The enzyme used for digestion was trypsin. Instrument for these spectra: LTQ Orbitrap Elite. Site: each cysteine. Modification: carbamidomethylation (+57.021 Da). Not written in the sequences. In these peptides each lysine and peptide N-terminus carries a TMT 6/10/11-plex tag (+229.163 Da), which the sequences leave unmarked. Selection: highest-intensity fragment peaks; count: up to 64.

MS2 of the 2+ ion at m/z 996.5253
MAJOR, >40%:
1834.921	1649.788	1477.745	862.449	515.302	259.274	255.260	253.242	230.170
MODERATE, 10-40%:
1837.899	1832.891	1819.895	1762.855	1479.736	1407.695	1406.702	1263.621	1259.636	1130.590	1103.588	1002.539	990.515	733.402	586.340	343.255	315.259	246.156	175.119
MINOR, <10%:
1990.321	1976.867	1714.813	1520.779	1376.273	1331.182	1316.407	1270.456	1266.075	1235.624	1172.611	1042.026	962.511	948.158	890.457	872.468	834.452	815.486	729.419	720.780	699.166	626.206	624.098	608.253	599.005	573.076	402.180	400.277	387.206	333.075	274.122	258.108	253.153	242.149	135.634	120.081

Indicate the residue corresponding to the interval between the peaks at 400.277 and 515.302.
A difference of 115.025 is observed; it matches aspartate (D), residue mass 115.027.

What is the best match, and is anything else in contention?
IGDAFEQLCLLQEAR, secure

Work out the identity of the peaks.
imm(F) at 120.081 | y(1) at 175.119 | intact tag at 230.170 | int QL at 242.149 | y(2) at 246.156 | int EQ at 258.108 | int LC at 274.122 | a(1) at 315.259 | b(1) at 343.255 | int LCL at 387.206 | b(2) at 400.277 | int QLC at 402.180 | b(3) at 515.302 | b(4) at 586.340 | y(6) at 729.419 | b(5) at 733.402 | a(6) at 834.452 | b(6) at 862.449 | a(7) at 962.511 | b(7) at 990.515 | y(8) at 1002.539 | b(8) at 1103.588 | y(9) at 1130.590 | a(9) at 1235.624 | y(10) at 1259.636 | b(9) at 1263.621 | y(11) at 1406.702 | y(11) isotope at 1407.695 | y(12) at 1477.745 | y(14) at 1649.788